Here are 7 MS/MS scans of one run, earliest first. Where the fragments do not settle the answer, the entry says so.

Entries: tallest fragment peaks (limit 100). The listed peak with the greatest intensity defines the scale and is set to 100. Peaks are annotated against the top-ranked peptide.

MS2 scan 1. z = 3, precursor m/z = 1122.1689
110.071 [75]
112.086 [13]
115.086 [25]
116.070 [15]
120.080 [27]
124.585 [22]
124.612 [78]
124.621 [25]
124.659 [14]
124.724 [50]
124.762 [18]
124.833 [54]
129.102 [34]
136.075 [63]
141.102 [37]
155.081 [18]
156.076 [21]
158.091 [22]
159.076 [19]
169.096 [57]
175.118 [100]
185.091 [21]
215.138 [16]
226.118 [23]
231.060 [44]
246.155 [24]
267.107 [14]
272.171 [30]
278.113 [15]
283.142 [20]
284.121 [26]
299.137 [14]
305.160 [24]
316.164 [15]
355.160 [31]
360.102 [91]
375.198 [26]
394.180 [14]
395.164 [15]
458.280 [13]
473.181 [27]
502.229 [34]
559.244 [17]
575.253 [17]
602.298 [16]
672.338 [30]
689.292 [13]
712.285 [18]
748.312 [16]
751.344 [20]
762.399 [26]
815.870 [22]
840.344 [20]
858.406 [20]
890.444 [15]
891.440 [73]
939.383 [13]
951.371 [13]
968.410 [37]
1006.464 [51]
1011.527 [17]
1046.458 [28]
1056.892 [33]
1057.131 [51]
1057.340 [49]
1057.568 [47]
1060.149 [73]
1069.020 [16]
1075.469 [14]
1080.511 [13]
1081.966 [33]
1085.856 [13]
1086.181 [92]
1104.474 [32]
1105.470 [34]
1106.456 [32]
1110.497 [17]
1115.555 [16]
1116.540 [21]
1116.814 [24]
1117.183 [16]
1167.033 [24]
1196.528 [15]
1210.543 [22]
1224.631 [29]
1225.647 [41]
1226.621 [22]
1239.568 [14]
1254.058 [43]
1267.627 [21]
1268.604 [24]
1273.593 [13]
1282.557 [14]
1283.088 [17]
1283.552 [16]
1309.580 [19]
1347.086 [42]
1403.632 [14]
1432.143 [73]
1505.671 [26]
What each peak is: 112.086 immonium R-NH3 | 120.080 immonium F | 158.091 y1-NH3 | 159.076 a2 | 175.118 y1 | 246.155 y2 | 284.121 b3 | 316.164 PAF internal | 355.160 b4 | 375.198 y3 | 502.229 b5 | 559.244 b6 | 672.338 b7 | 748.312 y7 | 751.344 y13++ | 815.870 y14++ | 858.406 b8 | 1046.458 y19++ | 1060.149 y30+++ | 1081.966 y20++ | 1167.033 y22++ | 1210.543 y23++ | 1254.058 y24++ | 1273.593 b13 | 1347.086 y25++ | 1403.632 y26++ | 1432.143 y27++ | 1505.671 y28++
Best hit: ADPAFGLE(+57.02)SSGIAGTTSDEPERIEESGNDEAR, probability 0.90
Elemental formula: C137H214N40O59
Calculated mass: 3363.4975 Da
Share of listed intensity explained: 29%
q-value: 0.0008
Species: Homo sapiens
Observed mass: 3363.485 Da

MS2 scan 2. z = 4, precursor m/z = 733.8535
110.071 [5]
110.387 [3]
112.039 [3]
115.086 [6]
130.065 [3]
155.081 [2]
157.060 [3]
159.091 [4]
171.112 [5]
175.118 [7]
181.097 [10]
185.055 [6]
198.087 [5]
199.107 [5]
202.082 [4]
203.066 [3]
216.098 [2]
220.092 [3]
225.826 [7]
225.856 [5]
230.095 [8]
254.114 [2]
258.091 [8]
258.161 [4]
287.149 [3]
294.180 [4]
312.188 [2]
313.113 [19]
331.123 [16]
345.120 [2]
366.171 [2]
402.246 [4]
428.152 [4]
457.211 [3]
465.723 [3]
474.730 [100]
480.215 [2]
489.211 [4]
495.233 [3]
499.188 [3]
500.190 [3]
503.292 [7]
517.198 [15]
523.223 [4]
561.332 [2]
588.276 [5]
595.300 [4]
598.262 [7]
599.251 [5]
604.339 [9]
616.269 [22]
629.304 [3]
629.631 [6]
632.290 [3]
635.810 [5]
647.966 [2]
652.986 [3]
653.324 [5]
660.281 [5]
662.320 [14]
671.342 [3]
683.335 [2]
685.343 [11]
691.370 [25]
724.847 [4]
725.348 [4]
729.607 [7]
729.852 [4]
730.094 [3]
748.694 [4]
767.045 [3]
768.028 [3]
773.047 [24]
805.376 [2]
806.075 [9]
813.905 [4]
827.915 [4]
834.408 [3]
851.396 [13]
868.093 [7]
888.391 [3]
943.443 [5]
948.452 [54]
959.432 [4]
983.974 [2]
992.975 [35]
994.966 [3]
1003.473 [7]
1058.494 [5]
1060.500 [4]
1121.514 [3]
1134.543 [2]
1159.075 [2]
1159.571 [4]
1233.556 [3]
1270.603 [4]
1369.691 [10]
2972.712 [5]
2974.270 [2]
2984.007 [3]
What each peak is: 110.071 immonium H | 159.091 immonium W | 171.112 AV internal | 175.118 y1 | 181.097 PT-H2O internal | 185.055 b2-H2O | 198.087 SQ-H2O internal | 199.107 PT internal | 202.082 NS internal | 203.066 b2 | 216.098 SQ internal | 230.095 PC(+57.02)-CO internal | 258.091 PC(+57.02) internal | 294.180 PTL-H2O internal | 312.188 PTL internal | 313.113 b3-H2O | 331.123 b3 | 345.120 PC(+57.02)S internal | 402.246 y3 | 465.723 y8-H2O++ | 474.730 y8++ | 489.211 a4 | 499.188 b4-H2O | 503.292 y4 | 517.198 b4 | 523.223 PNSSH internal | 588.276 a5 | 598.262 b5-H2O | 599.251 b5-NH3 | 604.339 y5 | 616.269 b5 | 629.304 b17+++ | 660.281 PNSSHH internal | 662.320 b18+++ | 683.335 y24++++ | 691.370 y6 | 725.348 b13++ | 773.047 y21+++ | 806.075 y22+++ | 851.396 y7 | 868.093 y23+++ | 943.443 b17++ | 948.452 y8 | 983.974 b18-H2O++ | 992.975 b18++ | 994.966 y18-NH3++ | 1003.473 y18++ | 1121.514 b20++ | 1159.075 y21++ | 1159.571 y21++ M+1
Best hit: N(+0.98)SQWVPTLPNSSHHLDAVPC(+57.02)STTINR, probability 0.95
Elemental formula: C125H194N38O42S
Calculated mass: 2931.3934 Da
Share of listed intensity explained: 74%
Species: Homo sapiens
Observed mass: 2931.385 Da

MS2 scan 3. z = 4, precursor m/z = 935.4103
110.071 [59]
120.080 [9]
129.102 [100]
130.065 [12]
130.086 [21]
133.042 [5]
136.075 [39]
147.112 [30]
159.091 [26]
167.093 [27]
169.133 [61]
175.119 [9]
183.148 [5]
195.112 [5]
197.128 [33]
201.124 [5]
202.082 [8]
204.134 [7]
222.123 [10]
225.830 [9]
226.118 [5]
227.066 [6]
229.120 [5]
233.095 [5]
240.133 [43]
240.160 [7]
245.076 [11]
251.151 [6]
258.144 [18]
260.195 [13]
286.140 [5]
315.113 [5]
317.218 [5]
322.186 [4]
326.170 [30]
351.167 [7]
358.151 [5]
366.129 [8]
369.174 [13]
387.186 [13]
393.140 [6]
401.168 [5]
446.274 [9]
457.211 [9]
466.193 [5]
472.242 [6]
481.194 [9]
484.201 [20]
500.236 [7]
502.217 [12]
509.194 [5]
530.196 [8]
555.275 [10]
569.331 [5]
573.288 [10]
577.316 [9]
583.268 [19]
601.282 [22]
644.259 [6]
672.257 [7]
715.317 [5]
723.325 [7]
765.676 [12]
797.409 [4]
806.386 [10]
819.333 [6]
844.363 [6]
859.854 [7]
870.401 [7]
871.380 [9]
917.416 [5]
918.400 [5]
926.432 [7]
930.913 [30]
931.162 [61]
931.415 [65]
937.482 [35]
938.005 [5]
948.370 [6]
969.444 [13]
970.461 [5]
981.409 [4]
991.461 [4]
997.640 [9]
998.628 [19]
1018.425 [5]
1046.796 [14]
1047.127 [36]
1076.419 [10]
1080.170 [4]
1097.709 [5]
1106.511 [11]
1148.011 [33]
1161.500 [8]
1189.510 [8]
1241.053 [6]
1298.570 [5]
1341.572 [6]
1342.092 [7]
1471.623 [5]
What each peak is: 110.071 immonium H | 120.080 immonium F | 129.102 y1-H2O | 130.086 y1-NH3 | 133.042 immonium C(cam) | 136.075 immonium Y | 147.112 y1 | 159.091 immonium W | 169.133 VP-CO internal | 197.128 VP internal | 201.124 VE-CO internal | 202.082 SN internal | 227.066 ED-H2O internal | 229.120 VE internal | 240.133 b2-H2O | 245.076 ED internal | 251.151 LH internal | 258.144 b2 | 260.195 y2 | 315.113 PGC(+57.02) internal | 326.170 PVE internal | 358.151 H(+57.02)Y internal | 369.174 b3-H2O | 387.186 b3 | 393.140 YND internal | 446.274 y3 | 457.211 PVEM internal | 472.242 KEDV internal | 484.201 b4-H2O | 502.217 b4 | 509.194 PGC(+57.02)H(+57.02) internal | 530.196 HYND internal | 573.288 a5 | 577.316 y4 | 583.268 b5-H2O | 601.282 b5 | 672.257 PGC(+57.02)H(+57.02)Y internal | 765.676 y17+++ | 797.409 b7 | 806.386 y6 | 926.432 b8 | 930.913 precursor-H2O++++ | 931.162 precursor-NH3++++ | 931.415 precursor-NH3++++ M+1 | 969.444 y7 | 981.409 y23+++ | 1046.796 y25+++ | 1047.127 y25+++ M+1 | 1106.511 y8 | 1148.011 y17++ | 1241.053 y19++ | 1298.570 b12-NH3 | 1341.572 y21++ | 1471.623 y23++
Best hit: EKEDVPVEMSNGEPGC(+57.02)H(+57.02)YFEQLHYNDMWLK, probability 0.45; or EKEDVPVEMSNGEPGC(+57.02)HYFE(+57.02)QLHYNDMWLK, probability 0.20; or something else, probability 0.35
The doubt is over which residue is modified.
Observed mass: 3737.612 Da

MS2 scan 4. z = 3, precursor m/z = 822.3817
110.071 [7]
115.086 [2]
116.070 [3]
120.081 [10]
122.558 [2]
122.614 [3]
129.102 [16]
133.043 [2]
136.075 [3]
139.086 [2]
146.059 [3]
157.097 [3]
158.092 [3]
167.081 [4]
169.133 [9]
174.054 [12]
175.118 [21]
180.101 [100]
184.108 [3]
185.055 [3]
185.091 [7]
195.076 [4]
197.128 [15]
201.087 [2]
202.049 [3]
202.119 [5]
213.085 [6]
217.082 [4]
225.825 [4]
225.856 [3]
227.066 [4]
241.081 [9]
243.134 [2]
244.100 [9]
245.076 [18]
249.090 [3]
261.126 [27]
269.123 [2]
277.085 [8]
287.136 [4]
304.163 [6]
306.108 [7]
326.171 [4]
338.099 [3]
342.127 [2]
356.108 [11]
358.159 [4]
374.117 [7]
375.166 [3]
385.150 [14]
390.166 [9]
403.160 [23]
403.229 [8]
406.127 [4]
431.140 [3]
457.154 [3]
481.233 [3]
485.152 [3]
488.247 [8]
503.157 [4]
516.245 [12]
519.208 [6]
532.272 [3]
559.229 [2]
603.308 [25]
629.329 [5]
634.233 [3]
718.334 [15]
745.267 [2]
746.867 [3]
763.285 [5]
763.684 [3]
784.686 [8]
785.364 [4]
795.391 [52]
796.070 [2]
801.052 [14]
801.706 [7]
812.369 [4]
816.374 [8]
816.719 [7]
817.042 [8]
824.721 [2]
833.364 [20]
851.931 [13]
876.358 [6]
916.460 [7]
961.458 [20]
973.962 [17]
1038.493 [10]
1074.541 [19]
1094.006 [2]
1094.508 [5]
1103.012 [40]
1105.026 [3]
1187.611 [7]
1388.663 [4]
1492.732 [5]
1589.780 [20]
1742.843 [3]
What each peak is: 157.097 PS-CO internal | 158.092 y1-NH3 | 167.081 PS-H2O internal | 175.118 y1 | 185.091 PS internal | 197.128 b2-CH4SO | 201.087 AE internal | 202.119 y3++ | 217.082 ED-CO internal | 227.066 ED-H2O internal | 243.134 EL internal | 245.076 ED internal | 249.090 M(+15.99)E-CO internal | 261.126 b2 | 277.085 M(+15.99)E internal | 287.136 y2-NH3 | 304.163 y2 | 306.108 SW(+31.99) internal | 326.171 b3-CH4SO | 356.108 EED-H2O internal | 358.159 DEL internal | 374.117 EED internal | 385.150 PSW(+31.99)-H2O internal | 390.166 b3 | 403.160 PSW(+31.99) internal | 403.229 y3 | 406.127 M(+15.99)EE internal | 431.140 DDAE internal | 481.233 y8++ | 503.157 EEDE internal | 516.245 LPSW(+31.99) internal | 519.208 b4 | 532.272 y4 | 603.308 y5 | 629.329 PSW(+31.99)II internal | 634.233 b5 | 718.334 y6 | 745.267 b6-H2O | 746.867 y12++ | 763.285 b6 | 784.686 y19+++ | 795.391 y13++ | 801.052 precursor-CH4SO+++ | 812.369 b7-CH4SO | 816.374 precursor-H2O+++ | 816.719 precursor-NH3+++ | 833.364 y7 | 851.931 y14++ | 876.358 b7 | 916.460 y15++ | 961.458 y8 | 973.962 y16++ | 1038.493 y17++ | 1074.541 y9 | 1094.006 y18-H2O++ | 1094.508 y18-NH3++ | 1103.012 y18++ | 1187.611 y10 | 1388.663 y11-NH3 | 1492.732 y12 | 1589.780 y13
Best hit: LM(+15.99)EEDELPSW(+31.99)IIKDDAEVER, probability 0.90
Elemental formula: C105H165N25O41S
Calculated mass: 2464.1316 Da
Share of listed intensity explained: 69%
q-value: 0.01
Observed mass: 2464.123 Da

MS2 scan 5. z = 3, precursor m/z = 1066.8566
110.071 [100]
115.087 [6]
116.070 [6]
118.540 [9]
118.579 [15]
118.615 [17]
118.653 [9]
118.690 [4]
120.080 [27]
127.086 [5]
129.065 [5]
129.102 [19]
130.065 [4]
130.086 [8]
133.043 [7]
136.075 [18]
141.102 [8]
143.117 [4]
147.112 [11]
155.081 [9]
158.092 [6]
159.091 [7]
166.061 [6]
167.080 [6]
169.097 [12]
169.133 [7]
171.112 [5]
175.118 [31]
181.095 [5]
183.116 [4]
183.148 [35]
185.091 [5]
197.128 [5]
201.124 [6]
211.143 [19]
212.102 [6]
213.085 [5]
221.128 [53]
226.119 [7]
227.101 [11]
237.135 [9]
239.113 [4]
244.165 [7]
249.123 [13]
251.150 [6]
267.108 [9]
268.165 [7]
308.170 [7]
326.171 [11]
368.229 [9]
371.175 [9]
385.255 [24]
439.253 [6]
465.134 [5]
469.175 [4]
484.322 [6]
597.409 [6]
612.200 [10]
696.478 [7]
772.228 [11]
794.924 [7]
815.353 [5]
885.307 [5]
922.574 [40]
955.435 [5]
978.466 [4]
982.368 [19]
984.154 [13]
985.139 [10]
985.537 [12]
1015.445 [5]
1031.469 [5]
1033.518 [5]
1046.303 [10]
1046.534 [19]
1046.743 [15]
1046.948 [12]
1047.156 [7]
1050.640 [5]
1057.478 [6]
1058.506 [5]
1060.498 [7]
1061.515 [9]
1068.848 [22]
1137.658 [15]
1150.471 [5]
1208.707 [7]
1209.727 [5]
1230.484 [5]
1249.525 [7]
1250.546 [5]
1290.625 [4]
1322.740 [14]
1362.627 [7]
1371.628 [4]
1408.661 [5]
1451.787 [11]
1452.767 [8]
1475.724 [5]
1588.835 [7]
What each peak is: 110.071 immonium H | 120.080 immonium F | 133.043 immonium C(cam) | 158.092 y1-NH3 | 175.118 y1 | 221.128 a2 | 249.123 b2 | 268.165 PAV internal | 326.171 PEV internal | 368.229 y3-NH3 | 371.175 PLC(+57.02) internal | 385.255 y3 | 439.253 PEVL internal | 465.134 D(-18.01)DHD internal | 484.322 y4 | 597.409 y5 | 696.478 y6 | 794.924 y14++ | 922.574 y8 | 984.154 y26+++ | 1031.469 b18++ | 1050.640 y9 | 1137.658 y10 | 1208.707 y11 | 1230.484 b10 | 1290.625 y23++ | 1322.740 y12 | 1451.787 y13 | 1475.724 y26++ | 1588.835 y14
Best hit: TFPLC(+57.02)FD(-18.01)DHDPAVIHENASQPEVLVPIR, probability 0.30; or TFPLC(+57.02)FDD(-18.01)HDPAVIHENASQPEVLVPIR, probability 0.30; or TFPLC(+57.02)FDDHD(-18.01)PAVIHENASQPEVLVPIR, probability 0.30; or something else, probability 0.10
The doubt is over which residue is modified.
Species: Homo sapiens
Observed mass: 3197.548 Da

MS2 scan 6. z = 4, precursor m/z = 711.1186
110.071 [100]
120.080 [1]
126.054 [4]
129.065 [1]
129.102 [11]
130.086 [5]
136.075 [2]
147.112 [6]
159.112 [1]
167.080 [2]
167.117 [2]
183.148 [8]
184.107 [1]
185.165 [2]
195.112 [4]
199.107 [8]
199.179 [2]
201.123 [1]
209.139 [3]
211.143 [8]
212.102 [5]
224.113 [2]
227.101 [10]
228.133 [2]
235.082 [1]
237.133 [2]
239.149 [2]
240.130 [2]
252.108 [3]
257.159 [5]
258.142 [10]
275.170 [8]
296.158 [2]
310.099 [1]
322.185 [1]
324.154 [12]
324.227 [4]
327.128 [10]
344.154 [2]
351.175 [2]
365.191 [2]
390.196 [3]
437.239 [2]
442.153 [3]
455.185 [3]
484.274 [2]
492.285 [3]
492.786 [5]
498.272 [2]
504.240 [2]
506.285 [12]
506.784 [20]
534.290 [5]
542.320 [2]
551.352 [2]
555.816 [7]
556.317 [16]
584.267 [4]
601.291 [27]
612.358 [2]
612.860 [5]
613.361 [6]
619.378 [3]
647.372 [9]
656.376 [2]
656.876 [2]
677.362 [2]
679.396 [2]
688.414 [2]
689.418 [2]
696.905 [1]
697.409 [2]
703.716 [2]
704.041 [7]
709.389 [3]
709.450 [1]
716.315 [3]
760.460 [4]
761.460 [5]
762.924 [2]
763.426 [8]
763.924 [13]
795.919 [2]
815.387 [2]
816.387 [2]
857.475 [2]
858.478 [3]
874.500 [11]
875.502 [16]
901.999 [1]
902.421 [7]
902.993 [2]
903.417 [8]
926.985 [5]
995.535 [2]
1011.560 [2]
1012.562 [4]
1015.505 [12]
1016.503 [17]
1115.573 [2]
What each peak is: 110.071 immonium H | 129.102 y1-H2O | 130.086 y1-NH3 | 147.112 y1 | 257.159 y2-H2O | 258.142 y2-NH3 | 275.170 y2 | 322.185 b3 | 324.227 PII internal | 327.128 DPN internal | 351.175 NHV internal | 365.191 INH internal | 390.196 y3 | 442.153 DPND internal | 455.185 PNDQ internal | 504.240 y4 | 551.352 PIIIN internal | 584.267 y5-NH3 | 601.291 y5 | 679.396 b6 | 688.414 PIIINH internal | 709.389 b19+++ | 716.315 y6 | 795.919 b14++ | 815.387 y7 | 816.387 y7 M+1 | 902.421 y8 | 1015.505 y9
Best hit: LHALLMPPEPIIINHVISVDPNDQK plus a calcium ion in place of two protons (+37.947 Da), site not determined, probability 0.90
Species: Homo sapiens
Observed mass: 2840.445 Da

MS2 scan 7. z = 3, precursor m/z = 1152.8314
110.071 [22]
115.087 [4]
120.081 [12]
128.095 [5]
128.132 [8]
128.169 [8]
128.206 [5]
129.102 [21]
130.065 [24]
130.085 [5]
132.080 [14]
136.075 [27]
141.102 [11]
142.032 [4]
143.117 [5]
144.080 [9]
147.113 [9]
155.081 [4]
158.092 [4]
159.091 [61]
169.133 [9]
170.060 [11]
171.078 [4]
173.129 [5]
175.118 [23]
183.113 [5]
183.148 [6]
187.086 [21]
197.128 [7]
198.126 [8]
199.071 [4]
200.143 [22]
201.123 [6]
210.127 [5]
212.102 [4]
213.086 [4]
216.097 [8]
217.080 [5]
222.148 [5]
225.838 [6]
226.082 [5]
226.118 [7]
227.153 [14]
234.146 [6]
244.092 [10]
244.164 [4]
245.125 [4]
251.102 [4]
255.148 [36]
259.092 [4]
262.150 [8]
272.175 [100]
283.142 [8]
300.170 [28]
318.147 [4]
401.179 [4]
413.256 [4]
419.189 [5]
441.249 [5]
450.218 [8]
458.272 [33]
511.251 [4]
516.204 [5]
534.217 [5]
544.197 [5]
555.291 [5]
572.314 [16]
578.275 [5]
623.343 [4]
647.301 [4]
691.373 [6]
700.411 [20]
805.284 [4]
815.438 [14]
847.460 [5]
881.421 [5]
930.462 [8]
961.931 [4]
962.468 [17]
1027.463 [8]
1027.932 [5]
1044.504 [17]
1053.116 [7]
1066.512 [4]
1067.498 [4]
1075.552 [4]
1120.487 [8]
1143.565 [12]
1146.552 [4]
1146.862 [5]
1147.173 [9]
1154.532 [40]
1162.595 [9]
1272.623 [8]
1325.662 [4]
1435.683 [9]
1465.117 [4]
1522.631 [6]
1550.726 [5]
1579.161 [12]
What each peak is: 120.081 immonium F | 136.075 immonium Y | 158.092 y1-NH3 | 159.091 immonium W | 169.133 PV-CO internal | 171.078 TD(-18.01)-CO internal | 175.118 y1 | 197.128 PV internal | 199.071 TD(-18.01) internal | 212.102 NP internal | 216.097 NE-CO internal | 226.082 NE-H2O internal | 244.092 NE internal | 245.125 y2-NH3 | 259.092 EE internal | 262.150 y2 | 272.175 a2 | 300.170 b2 | 413.256 b3 | 441.249 y4-NH3 | 458.272 y4 | 555.291 y5-NH3 | 572.314 y5 | 700.411 y6 | 815.438 y7 | 930.462 y8 | 961.931 y16++ | 1027.463 y9-NH3 | 1044.504 y9 | 1053.116 y26+++ | 1120.487 y18++ | 1143.565 y10 | 1147.173 precursor-NH3+++ | 1272.623 y11 | 1435.683 y12 | 1465.117 y24++ | 1522.631 y25++ | 1550.726 y13 | 1579.161 y26++
Best hit: WILDTD(-18.01)TFNEWMNEEDYEVNDDKNPVSR, probability 0.25; or WILDTDT(-18.01)FNEWMNEEDYEVNDDKNPVSR, probability 0.25; or WILDT(-18.01)DTFNEWMNEEDYEVNDDKNPVSR, probability 0.25; or WILDTDTFNE(-18.01)WMNEEDYEVNDDKNPVSR, probability 0.10; or something else, probability 0.15
The doubt is over which residue is modified.
Species: Homo sapiens
Observed mass: 3455.472 Da

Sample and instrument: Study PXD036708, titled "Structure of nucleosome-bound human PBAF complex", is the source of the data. Source organism: Homo sapiens. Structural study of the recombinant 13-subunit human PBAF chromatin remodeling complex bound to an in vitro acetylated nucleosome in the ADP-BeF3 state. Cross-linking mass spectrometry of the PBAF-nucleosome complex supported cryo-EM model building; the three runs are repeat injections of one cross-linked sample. Sample conditions: strain: Expi293F; material: purified recombinant PBAF complex bound to acetylated nucleosome; treatment: DSS cross-linking with ADP-BeF3. Proteolysis was carried out with trypsin. Recorded with HCD fragmentation (instrument: Q Exactive).